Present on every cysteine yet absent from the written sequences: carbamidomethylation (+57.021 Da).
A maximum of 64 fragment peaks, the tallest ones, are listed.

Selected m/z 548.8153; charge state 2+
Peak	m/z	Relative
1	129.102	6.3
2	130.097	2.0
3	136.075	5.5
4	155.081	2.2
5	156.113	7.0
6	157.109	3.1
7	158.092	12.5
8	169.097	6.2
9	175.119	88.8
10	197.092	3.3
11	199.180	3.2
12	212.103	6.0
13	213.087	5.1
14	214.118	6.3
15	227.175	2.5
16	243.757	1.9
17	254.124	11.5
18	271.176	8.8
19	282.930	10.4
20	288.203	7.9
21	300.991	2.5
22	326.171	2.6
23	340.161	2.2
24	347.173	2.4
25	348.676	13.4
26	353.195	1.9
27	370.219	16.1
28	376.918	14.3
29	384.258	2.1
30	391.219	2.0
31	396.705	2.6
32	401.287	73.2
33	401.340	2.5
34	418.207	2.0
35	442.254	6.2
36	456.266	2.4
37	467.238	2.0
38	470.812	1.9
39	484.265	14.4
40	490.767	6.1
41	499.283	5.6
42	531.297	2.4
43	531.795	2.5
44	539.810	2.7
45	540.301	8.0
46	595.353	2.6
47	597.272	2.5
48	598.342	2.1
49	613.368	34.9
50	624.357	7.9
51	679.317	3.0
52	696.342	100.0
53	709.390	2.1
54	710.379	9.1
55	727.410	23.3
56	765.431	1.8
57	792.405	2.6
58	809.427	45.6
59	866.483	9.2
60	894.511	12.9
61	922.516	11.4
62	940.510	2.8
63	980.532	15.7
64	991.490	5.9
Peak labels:
| m/z | ion |
|---|---|
| 175.12 | y1 +R |
| 288.20 | y2 +I |
| 401.29 | y3 +L |
| 613.37 | y5 +PD |
| 727.41 | y6 +N |
| 442.25 | y7 2+ +R |
| 499.28 | y8 2+ +N |
| 214.12 | b2 +VN |
| 370.22 | b3 +R |
| 484.27 | b4 +N |
| 696.34 | b6 +PD |
| 348.68 | b6 2+ |
| 809.43 | b7 +L |
| 922.52 | b8 +I |
| 157.11 | y1-H2O |
| 158.09 | y1-NH3 |
| 271.18 | y2-NH3 |
| 384.26 | y3-NH3 |
| 595.35 | y5-H2O |
| 709.39 | y6-H2O |
| 710.38 | y6-NH3 |
| 866.48 | y7-NH3 |
| 980.53 | y8-NH3 |
| 490.77 | y8-NH3 2+ |
| 197.09 | b2-NH3 |
| 353.20 | b3-NH3 |
| 467.24 | b4-NH3 |
| 679.32 | b6-NH3 |
| 340.16 | b6-NH3 2+ |
| 792.41 | b7-NH3 |
| 396.71 | b7-NH3 2+ |
| 456.27 | a4 |
| 894.51 | a8 |
| 539.81 | p-H2O 2+ |
| 540.30 | p-NH3 2+ |
| 199.18 | internal LI-CO |
| 212.10 | internal NP |
| 213.09 | internal PD |
| 227.18 | internal LI |
| 326.17 | internal PDL |
Proposed peptide: VNRNPDLIR (near certain)
Chemical formula: C46H81N17O14 | Calculated monoisotopic mass: 1095.6149 Da | Mass error: +1.1 ppm | Share of listed intensity explained: 84%

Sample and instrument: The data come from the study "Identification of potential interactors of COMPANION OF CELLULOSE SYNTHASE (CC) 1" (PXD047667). Material from Arabidopsis thaliana was analysed. Sample conditions: material: seedlings; time: 10 days growth; medium: liquid half-strength Murashige and Skoog with 1% sucrose; extract: microsomal fraction, anti-GFP immunoprecipitation. The proteins underwent trypsin digestion. The peptide ions were fragmented by HCD; the mass spectrometer was Q Exactive HF.